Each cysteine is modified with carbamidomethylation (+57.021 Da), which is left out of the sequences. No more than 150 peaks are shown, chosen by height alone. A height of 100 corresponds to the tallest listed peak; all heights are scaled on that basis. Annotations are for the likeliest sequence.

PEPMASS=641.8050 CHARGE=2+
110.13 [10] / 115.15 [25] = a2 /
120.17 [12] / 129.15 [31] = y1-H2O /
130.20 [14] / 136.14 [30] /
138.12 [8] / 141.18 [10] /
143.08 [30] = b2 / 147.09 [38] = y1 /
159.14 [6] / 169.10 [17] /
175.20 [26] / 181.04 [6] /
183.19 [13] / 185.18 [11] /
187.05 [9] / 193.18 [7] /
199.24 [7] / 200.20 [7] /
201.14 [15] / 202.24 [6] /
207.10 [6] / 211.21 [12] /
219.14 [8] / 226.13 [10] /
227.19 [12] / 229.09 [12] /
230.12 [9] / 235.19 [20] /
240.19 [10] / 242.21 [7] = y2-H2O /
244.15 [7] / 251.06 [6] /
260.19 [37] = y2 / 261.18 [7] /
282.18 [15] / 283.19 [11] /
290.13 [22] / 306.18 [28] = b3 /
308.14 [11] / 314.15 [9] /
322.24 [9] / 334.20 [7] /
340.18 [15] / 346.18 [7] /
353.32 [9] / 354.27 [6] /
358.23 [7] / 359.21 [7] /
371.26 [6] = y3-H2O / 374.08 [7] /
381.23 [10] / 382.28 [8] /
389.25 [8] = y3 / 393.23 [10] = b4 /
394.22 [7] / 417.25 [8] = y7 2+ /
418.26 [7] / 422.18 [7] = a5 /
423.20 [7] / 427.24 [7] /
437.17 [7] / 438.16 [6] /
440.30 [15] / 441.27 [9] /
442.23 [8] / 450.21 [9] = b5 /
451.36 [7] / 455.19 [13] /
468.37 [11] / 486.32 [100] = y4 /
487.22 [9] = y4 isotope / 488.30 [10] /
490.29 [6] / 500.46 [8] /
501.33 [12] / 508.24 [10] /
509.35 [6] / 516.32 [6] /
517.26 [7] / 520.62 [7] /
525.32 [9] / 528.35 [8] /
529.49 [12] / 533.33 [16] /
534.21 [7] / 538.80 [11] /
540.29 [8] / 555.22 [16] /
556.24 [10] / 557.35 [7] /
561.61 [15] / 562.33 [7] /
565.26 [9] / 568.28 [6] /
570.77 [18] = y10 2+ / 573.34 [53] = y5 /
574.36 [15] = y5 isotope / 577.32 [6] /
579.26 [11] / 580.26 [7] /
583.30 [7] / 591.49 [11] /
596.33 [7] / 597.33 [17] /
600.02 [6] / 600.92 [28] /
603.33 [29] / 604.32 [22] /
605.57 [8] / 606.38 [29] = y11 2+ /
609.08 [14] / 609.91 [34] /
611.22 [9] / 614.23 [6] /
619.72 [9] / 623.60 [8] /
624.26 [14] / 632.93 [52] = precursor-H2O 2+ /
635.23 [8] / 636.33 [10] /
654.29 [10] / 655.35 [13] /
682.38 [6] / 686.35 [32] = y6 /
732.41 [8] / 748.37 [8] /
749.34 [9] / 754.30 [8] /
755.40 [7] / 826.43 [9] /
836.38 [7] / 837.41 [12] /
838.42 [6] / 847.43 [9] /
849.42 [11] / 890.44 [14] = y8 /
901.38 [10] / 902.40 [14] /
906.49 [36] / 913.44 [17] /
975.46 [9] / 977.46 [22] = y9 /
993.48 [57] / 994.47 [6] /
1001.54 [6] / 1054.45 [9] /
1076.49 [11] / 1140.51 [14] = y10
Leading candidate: AAM(diox)SGM(ox)LSPELK (confidence 90%)
Elemental formula: C52H91N13O20S2
Theoretical neutral mass: 1281.5945 Da
Mass error: +0.8 ppm
Backbone bonds with an ion: 11 of 11
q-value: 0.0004
Observed mass: 1281.595 Da

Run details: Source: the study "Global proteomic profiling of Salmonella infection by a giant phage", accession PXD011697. The sample comes from Salmonella phage SPN3US. Proteins were digested with trypsin. Instrument of acquisition: Orbitrap Fusion Lumos. The fragment scans are low resolution (about ±0.5 m/z).